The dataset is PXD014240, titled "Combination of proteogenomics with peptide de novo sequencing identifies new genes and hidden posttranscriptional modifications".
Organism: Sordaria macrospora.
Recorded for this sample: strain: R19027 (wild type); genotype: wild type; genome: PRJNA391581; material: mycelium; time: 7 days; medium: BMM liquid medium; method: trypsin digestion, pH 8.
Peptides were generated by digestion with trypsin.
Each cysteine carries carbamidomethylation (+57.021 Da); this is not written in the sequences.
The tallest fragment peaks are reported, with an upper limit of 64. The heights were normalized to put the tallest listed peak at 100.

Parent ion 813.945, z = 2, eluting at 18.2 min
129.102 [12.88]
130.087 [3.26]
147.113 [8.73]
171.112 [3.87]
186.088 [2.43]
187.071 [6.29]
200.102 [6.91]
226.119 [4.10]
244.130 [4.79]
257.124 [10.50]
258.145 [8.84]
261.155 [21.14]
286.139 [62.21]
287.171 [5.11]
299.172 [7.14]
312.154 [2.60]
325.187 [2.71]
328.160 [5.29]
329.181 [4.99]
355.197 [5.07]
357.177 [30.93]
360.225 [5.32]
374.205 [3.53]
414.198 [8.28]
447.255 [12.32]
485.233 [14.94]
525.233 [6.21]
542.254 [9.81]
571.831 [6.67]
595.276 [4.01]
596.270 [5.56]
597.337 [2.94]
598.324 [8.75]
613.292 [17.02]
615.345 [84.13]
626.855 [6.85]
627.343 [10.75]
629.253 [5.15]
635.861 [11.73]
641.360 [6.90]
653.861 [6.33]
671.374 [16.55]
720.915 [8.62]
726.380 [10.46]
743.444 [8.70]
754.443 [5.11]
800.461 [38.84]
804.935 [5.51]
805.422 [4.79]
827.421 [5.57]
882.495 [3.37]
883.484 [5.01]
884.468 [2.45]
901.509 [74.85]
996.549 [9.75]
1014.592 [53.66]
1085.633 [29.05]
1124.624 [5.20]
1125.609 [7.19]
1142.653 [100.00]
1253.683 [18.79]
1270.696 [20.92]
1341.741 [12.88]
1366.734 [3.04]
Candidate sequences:
- ADVAQGAITGKPASVNK [99%]
PTMs: none; Calculated monoisotopic mass: 1625.8737 Da; Matched intensity: 95%; Species: Sordaria macrospora; Observed mass: 1625.875 Da; Order not fixed by the main ion series: A1-D2, P12-A13
Explained peaks: 129.102 -> y1-H2O; 130.087 -> y1-NH3; 147.113 -> y1; 171.112 -> internal VA; 186.088 -> internal QG; 187.071 -> b2; 200.102 -> internal AQ; 244.130 -> y2-NH3; 257.124 -> internal AQG; 258.145 -> a3; 261.155 -> y2; 286.139 -> b3; 287.171 -> internal TGK; 299.172 -> internal VAQ; 328.160 -> internal AQGA; 329.181 -> a4; 355.197 -> internal PASV; 357.177 -> b4; 360.225 -> y3; 414.198 -> internal DVAQ; 447.255 -> y4; 485.233 -> b5; 525.233 -> b6-NH3; 542.254 -> b6; 571.831 -> y12++; 595.276 -> b7-H2O; 596.270 -> b7-NH3; 597.337 -> y6-H2O; 598.324 -> y6-NH3; 613.292 -> b7; 615.345 -> y6; 626.855 -> y13-H2O++; 627.343 -> y13-NH3++; 635.861 -> y13++; 671.374 -> y14++; 720.915 -> y15++; 726.380 -> b8; 743.444 -> y7; 800.461 -> y8; 804.935 -> prec-H2O++; 805.422 -> prec-NH3++; 827.421 -> b9; 883.484 -> y9-H2O; 884.468 -> y9-NH3; 901.509 -> y9; 1014.592 -> y10; 1085.633 -> y11; 1124.624 -> y12-H2O; 1125.609 -> y12-NH3; 1142.653 -> y12; 1253.683 -> y13-NH3; 1270.696 -> y13; 1341.741 -> y14; 1366.734 -> b15